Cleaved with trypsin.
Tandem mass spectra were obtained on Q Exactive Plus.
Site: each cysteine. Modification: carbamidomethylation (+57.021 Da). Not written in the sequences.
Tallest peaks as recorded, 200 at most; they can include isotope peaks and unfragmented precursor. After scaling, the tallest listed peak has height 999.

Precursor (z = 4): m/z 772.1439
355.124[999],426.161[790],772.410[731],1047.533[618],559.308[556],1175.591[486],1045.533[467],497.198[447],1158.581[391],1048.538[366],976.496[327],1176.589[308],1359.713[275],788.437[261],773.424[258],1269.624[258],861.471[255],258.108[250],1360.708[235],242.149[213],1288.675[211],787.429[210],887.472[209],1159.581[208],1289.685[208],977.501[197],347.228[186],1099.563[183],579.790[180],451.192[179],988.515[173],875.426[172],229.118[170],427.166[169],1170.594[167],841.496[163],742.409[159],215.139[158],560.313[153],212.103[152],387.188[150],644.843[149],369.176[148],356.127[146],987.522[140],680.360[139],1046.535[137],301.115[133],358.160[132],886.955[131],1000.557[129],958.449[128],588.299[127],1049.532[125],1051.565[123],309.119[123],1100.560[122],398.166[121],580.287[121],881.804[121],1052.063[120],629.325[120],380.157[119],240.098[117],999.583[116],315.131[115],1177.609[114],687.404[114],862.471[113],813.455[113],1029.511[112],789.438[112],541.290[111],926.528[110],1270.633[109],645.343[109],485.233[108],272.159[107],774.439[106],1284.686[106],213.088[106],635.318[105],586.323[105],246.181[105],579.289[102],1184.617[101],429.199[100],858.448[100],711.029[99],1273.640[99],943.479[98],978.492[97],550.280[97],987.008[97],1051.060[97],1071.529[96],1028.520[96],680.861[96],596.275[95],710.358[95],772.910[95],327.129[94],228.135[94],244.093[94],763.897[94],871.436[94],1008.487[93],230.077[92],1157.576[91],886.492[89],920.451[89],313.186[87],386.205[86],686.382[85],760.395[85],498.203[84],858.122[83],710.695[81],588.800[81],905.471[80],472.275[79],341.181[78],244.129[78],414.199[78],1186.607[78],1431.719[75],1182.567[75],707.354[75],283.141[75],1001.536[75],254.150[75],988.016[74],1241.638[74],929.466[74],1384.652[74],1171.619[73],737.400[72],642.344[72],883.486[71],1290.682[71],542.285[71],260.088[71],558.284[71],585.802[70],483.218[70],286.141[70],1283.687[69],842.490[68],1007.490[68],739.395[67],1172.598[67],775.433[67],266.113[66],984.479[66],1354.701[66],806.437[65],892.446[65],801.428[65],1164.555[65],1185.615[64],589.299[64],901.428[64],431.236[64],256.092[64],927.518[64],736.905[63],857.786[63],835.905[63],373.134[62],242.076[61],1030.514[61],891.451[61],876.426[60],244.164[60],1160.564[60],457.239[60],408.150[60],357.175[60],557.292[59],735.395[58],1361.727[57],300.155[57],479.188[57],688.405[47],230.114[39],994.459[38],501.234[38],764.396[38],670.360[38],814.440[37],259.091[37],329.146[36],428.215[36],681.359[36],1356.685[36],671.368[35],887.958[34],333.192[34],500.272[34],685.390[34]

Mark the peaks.
355.124 = b(4)-H2O; 426.161 = b(5)-H2O; 1047.533 = y(10); 559.308 = y(5); 1175.591 = y(11); 497.198 = b(6)-H2O; 1048.538 = y(10) isotope; 976.496 = y(9); 1176.589 = y(11) isotope; 1359.713 = y(13); 861.471 = y(8); 258.108 = b(3); 1360.708 = y(13) isotope; 242.149 = int IQ; 1288.675 = y(12); 1289.685 = y(12) isotope; 977.501 = y(9) isotope; 347.228 = y(3); 579.790 = y(11)-NH3 2+; 229.118 = int VE; 427.166 = b(5)-H2O isotope; 560.313 = y(5) isotope; 644.843 = y(12) 2+; 356.127 = b(4)-H2O isotope; 680.360 = y(13) 2+; 301.115 = int GGDA; 358.160 = int VEE; 886.955 = y(18) 2+; 588.299 = y(11) 2+; 1049.532 = y(10) 2nd isotope; 1051.565 = y(21) 2+ isotope; 580.287 = y(11)-NH3 2+ isotope; 1052.063 = y(21) 2+ 2nd isotope; 240.098 = b(3)-H2O; 315.131 = int QAD; 687.404 = y(6); 862.471 = y(8) isotope; 645.343 = y(12) 2+ isotope; 774.439 = y(7); 213.088 = int PD; 579.289 = y(11)-H2O 2+; 429.199 = int AVEE; 978.492 = y(20)-NH3 2+; 987.008 = y(20) 2+; 1051.060 = y(21) 2+; 680.861 = y(13) 2+ isotope; 228.135 = int LGG; 244.093 = int GAD; 230.077 = int GGD; 1157.576 = y(11)-H2O; 313.186 = int AIQ; 498.203 = b(6)-H2O isotope; 858.122 = y(25) 3+ isotope; 588.800 = y(11) 2+ isotope; 341.181 = int KPD; 1182.567 = b(12)-H2O; 737.400 = y(14) 2+ isotope; 1290.682 = y(12) 2nd isotope; 542.285 = y(5)-NH3; 589.299 = y(11) 2+ 2nd isotope; 431.236 = y(8) 2+; 736.905 = y(14) 2+; 857.786 = y(25) 3+; 373.134 = b(4); 357.175 = int DAAV; 300.155 = int AVE; 688.405 = y(6) isotope; 230.114 = a(3); 259.091 = int EE; 329.146 = int ADAA; 428.215 = int IQAD; 681.359 = y(13) 2+ 2nd isotope; 500.272 = int EEIK

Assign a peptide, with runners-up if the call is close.
EGADAAVEEIKSLGGDAIAIQADSSKPDSIK (secure)

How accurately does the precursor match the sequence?
Error in ppm: +0.1 (calculated m/z 772.1438).